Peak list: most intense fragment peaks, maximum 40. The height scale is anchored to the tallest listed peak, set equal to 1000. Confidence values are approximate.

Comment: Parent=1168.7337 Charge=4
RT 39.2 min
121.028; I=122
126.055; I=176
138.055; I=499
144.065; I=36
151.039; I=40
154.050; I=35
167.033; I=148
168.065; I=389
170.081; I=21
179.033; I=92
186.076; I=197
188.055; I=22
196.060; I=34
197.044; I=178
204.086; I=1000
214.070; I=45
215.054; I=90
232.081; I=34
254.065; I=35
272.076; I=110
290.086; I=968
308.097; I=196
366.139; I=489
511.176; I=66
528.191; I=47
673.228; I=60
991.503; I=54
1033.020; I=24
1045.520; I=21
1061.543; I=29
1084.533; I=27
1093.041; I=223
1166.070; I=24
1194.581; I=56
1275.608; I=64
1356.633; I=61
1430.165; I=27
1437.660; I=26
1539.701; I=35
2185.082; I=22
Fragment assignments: no ion series assigned
Leading candidate: unknown
Observed mass: 4670.906 Da

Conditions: Species of origin: Mus musculus. Conditions of this sample: material: blood plasma. Proteins were proteolysed with trypsin. Fragmentation mode: HCD.